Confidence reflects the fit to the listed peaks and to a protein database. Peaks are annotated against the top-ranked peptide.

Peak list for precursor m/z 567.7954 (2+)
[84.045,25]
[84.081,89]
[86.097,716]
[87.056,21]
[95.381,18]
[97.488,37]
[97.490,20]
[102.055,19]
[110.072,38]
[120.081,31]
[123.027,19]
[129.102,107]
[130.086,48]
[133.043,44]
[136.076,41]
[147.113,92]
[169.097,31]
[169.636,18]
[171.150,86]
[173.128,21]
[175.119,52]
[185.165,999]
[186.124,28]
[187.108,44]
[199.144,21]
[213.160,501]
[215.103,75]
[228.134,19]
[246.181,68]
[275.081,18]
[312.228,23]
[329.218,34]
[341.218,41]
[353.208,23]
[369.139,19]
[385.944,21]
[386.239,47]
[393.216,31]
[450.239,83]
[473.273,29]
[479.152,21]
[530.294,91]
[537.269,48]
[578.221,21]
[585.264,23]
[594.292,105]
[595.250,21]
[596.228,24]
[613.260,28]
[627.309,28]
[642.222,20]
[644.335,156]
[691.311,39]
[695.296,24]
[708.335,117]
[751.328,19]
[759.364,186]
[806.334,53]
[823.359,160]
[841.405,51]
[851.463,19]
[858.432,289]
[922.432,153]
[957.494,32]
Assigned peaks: 84.081 imm. K-NH3, 86.097 imm. L/I, 87.056 imm. N, 129.102 y1-H2O, 130.086 y1-NH3, 147.113 y1, 171.150 int. VV-CO, 185.165 a2, 187.108 int. VD-CO, 199.144 int. VV, 213.160 b2, 215.103 int. VD, 246.181 y2, 312.228 b3, 329.218 y3-CH4SO, 386.239 y4-CH4SO, 393.216 y3, 450.239 y4, 473.273 y5-CH4SO, 530.294 y6-CH4SO, 537.269 y5, 594.292 y6, 644.335 y7-CH4SO, 691.311 y7-NH3, 708.335 y7, 759.364 y8-CH4SO, 806.334 y8-NH3, 823.359 y8, 858.432 y9-CH4SO, 922.432 y9, 957.494 y10-CH4SO
Rank 1: LVVDNGSGM[Oxidation]VK, very strong
Modifications: oxidation on M9
Chemical formula: C47H83N13O17S
Monoisotopic mass: 1133.5751 Da
Precursor error: +1.0 ppm
Intensity explained: 84%
Backbone bonds with an ion: 9 of 10
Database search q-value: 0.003
Cleavage: one end was not made by the enzyme
Residues whose order the peaks leave open: L1-V2

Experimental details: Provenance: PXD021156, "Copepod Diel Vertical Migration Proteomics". Sample details: organism: Pleuromamma xiphias; material: whole body (single copepod); setting: open ocean, subtropical Atlantic, plankton tow. Protease for the digest: trypsin. Spectra from Q Exactive, fragmentation method HCD.